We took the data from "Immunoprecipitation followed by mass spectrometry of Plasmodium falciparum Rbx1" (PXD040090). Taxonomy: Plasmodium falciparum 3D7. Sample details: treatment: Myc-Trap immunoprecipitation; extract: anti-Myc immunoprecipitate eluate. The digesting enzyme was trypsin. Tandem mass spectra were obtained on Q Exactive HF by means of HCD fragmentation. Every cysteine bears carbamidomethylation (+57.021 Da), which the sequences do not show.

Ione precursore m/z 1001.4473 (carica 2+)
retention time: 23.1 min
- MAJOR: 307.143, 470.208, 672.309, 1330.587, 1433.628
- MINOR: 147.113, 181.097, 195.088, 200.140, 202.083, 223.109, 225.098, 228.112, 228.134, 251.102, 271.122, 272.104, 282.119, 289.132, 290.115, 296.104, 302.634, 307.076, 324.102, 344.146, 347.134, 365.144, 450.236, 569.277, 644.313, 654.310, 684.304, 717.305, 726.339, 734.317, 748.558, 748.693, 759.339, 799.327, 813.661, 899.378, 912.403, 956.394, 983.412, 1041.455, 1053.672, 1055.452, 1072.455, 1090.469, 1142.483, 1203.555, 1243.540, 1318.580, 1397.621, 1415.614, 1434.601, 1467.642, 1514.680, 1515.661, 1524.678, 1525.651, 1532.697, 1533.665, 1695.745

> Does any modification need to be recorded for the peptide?
No, there is none to report.

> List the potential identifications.
YSNIGHSTTELDDVYCK 99%

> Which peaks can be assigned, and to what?
y2+ at 307.143, y3+ at 470.208, y11+ at 1330.587, b13+ at 1433.628, b6+ at 672.309, b3+ at 365.144, y5+ at 684.304, y4+ at 569.277, y13+ at 1524.678, b14+ at 1532.697, y2-H2O+ at 289.132, a6+ at 644.313, b10+ at 1090.469, y1+ at 147.113, y10+ at 1243.540, int YC at 324.102, int GH at 195.088, y7+ at 912.403, b7+ at 759.339, y9+ at 1142.483, y6+ at 799.327, int NI-CO at 200.140, b3-H2O+ at 347.134, a2+ at 223.109, int LDD at 344.146, int SN at 202.083, y8+ at 1041.455, int HS at 225.098, b13++ at 717.305, y12++ at 734.317, y2-NH3+ at 290.115, b2+ at 251.102, b10-H2O+ at 1072.455, int YC-CO at 296.104, b13-H2O+ at 1415.614, b12+ at 1318.580, b14-NH3+ at 1515.661, y12+ at 1467.642, b15+ at 1695.745, b14-H2O+ at 1514.680, b11+ at 1203.555, int GHS at 282.119, b6-H2O+ at 654.310, int NI at 228.134

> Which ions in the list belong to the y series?
y1, y2, y3, y4, y5, y6, y7, y8, y9, y10, y11, y12 and y13.

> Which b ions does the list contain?
b2, b3, b6, b7, b10, b11, b12, b13, b14 and b15.